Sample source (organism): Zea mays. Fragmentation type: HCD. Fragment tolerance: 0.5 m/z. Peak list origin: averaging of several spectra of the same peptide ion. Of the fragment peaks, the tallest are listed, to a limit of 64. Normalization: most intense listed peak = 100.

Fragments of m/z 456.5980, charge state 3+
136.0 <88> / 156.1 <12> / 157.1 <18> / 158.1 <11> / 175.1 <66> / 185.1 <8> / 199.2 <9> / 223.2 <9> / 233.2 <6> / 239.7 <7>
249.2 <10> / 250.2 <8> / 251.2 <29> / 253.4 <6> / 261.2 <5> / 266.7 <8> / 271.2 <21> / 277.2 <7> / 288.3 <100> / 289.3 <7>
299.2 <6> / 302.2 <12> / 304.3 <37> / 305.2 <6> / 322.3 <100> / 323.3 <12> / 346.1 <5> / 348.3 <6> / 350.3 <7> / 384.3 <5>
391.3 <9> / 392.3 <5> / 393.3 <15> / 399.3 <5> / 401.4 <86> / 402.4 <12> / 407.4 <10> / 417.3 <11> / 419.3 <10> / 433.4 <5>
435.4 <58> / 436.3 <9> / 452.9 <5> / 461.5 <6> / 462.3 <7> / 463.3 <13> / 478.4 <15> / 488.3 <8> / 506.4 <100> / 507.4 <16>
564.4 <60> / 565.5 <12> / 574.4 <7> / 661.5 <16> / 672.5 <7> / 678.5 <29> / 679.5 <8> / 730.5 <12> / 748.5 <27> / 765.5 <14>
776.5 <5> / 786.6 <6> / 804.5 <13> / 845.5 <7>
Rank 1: AIHLAPSNYLLR
Reliability: very high
Mods: none
Elemental formula: C63H102N18O16
Intensity explained: 77%
Order not shown by the fragments: A1-I2
Labelled peaks: 136.0 is immonium Y | 157.1 is a2 or y1-H2O | 175.1 is y1 | 185.1 is b2 | 271.2 is y2-NH3 | 288.3 is y2 | 302.2 is b6 2+ | 304.3 is b3-H2O | 322.3 is b3 | 384.3 is y3-NH3 | 401.4 is y3 | 402.4 is y3 isotope | 407.4 is a4 | 417.3 is b4-H2O | 435.4 is b4 | 436.3 is b4 isotope | 478.4 is a5 | 488.3 is b5-H2O | 506.4 is b5 | 507.4 is b5 isotope | 564.4 is y4 | 565.5 is y4 isotope | 672.5 is b7-H2O | 678.5 is y5 | 679.5 is y5 isotope | 748.5 is y6-NH3 | 765.5 is y6 | 786.6 is b8-H2O | 804.5 is b8 | 845.5 is y7-NH3